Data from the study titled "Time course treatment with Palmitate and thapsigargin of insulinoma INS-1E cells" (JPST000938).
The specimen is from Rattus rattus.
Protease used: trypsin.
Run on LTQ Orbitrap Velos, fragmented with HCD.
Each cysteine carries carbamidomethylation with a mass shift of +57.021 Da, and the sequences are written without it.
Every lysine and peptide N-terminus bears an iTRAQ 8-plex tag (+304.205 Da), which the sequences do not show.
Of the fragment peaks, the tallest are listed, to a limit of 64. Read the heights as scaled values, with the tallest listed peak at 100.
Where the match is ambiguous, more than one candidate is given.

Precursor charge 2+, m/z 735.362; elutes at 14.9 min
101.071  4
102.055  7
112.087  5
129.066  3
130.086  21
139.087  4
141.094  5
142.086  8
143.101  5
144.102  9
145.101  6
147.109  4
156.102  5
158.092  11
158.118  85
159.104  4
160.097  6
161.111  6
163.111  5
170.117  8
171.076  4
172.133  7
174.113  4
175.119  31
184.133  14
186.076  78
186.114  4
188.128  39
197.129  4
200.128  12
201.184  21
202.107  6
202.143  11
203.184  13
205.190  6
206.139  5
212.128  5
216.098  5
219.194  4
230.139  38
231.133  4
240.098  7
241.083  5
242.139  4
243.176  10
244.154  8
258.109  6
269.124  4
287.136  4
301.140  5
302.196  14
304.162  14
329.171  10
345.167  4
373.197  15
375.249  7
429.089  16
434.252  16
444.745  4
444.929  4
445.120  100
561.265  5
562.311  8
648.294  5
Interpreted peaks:
ion	m/z
y1 +R	175.119
y2 +E	304.162
y4 +QE	561.265
y5 +S	648.294
b1 +E	434.252
b2 +Q	562.311
y1-17	158.092
y2-17	287.136
immonium Q	101.071
immonium E	102.055
immonium R-17	112.087
Best candidate: EQLM(ox)SQEER (90%)
Elemental formula: C52[13C]7H100N17[15N]O23S
Calculated monoisotopic mass: 1468.7135 Da
From protein: Guanine nucleotide-binding protein-like 1 (Gnl1, Q6MG06)
Position in protein: 142-150
Residues the ladder does not order: L3-M4, Q6-E7